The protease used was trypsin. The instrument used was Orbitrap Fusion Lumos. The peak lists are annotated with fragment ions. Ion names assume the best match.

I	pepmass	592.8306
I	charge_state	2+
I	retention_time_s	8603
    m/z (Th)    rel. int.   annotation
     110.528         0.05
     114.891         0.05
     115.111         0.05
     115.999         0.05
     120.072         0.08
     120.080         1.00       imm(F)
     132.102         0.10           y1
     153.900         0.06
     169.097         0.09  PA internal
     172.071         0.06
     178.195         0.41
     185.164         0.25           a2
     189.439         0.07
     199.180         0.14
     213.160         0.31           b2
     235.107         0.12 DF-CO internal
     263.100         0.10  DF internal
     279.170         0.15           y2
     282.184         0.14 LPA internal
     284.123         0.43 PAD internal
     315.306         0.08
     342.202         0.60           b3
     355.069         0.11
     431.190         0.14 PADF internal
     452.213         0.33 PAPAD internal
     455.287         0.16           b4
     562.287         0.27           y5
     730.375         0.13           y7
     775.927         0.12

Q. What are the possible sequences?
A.
1) IVELPAPADFL (99%)

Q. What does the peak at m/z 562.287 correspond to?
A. The signal at m/z 562.287 is annotated y5: the last 5 residues (PADFL), charge 1+.

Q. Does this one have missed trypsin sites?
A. Missed cleavages: none.

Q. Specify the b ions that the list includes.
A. b2, b3 and b4.

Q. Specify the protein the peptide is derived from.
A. Enhancer of mRNA-decapping protein 4 (EDC4, Q6P2E9), residues 572 to 582.